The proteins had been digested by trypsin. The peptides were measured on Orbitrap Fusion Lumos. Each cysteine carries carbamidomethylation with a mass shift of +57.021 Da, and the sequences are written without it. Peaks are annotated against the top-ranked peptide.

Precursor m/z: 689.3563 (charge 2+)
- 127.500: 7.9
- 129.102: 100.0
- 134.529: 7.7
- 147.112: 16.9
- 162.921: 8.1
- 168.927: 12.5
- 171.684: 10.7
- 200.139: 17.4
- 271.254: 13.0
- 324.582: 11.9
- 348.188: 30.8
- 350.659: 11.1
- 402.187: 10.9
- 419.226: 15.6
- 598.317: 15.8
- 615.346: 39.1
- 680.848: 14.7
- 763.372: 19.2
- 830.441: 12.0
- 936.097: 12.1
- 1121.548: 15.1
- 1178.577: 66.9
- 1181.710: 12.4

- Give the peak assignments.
  129.102 y1-H2O, 147.112 y1, 200.139 b2, 348.188 y3, 419.226 y4, 598.317 y6-NH3, 615.346 y6, 680.848 precursor-NH3++, 763.372 b8, 830.441 y8, 1121.548 y11, 1178.577 y12

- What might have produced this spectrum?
  AKGFGSSQPVASNK
Estimated probability: 99%

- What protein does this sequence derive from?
  OmpA/MotB domain protein (Fjoh_0697, A5FM39), residues 450 to 463.

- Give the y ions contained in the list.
  y1, y3, y4, y6, y8, y11 and y12.